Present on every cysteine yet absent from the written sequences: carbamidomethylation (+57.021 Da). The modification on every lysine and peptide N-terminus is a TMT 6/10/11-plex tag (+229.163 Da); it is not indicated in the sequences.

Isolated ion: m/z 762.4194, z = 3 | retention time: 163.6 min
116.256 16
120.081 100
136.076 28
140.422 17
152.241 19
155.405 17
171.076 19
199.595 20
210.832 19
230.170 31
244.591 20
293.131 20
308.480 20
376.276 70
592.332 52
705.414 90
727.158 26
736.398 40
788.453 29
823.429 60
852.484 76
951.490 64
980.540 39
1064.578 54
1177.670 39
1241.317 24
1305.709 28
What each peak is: 736.398 [y6], 823.429 [y7], 951.490 [y8], 1064.578 [y9], 1177.670 [y10], 1305.709 [y11], 592.332 [b3], 705.414 [b4], 852.484 [b5], 980.540 [b6], 120.081 [F immonium], 230.170 [intact tag]
Rank 1: TFNLFQQLIQSSFVVER
Match probability: 99%
Precursor mass error: -2.4 ppm
Share of listed intensity explained: 65%
Bond coverage: 9 of 16
Protein match: Signal transducer and activator of transcription (STAT1, A0ABI7ZKF4)
Protein positions: 440-456
Protein's organism: Felis catus
Neutral mass: 2284.236 Da

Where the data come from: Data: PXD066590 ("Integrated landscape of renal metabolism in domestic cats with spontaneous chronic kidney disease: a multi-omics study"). The specimen is from Felis catus. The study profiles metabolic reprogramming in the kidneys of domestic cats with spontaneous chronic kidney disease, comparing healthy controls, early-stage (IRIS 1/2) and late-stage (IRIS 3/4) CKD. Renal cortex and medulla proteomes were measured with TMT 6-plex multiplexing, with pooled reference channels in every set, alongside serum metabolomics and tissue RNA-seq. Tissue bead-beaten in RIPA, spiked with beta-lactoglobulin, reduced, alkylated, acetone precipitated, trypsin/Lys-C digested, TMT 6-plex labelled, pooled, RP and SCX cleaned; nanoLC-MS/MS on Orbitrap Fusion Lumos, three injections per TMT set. Conditions of this sample: material: kidney medulla. Proteins were subjected to digestion with trypsin. The spectra were recorded on Orbitrap Fusion Lumos.